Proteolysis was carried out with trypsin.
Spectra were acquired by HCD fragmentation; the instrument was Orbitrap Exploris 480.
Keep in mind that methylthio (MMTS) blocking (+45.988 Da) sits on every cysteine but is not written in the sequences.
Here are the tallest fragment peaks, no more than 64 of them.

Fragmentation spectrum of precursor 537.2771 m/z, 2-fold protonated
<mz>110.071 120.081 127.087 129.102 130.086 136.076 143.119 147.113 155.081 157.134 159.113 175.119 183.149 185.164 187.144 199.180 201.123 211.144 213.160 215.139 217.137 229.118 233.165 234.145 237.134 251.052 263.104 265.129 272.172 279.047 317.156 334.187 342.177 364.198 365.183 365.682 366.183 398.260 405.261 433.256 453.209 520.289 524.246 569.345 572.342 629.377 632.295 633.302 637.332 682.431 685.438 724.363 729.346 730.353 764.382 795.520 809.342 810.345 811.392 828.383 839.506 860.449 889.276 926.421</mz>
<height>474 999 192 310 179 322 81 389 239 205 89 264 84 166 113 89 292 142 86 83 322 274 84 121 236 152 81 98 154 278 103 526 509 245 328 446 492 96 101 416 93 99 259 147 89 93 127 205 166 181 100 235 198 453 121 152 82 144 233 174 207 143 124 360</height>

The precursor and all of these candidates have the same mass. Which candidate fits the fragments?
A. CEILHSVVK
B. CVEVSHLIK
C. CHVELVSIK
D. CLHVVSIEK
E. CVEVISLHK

A
Matched b and y fragment ions: 7 for A, 1 for B, 1 for C, 1 for D and 1 for E.

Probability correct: 0.99
Fragment ions:
110.071: immonium H
129.102: y1-H2O
130.086: y1-NH3
147.113: y1
251.052: a2
279.047: b2
398.260: y7++
569.345: y5
682.431: y6
795.520: y7
828.383: b7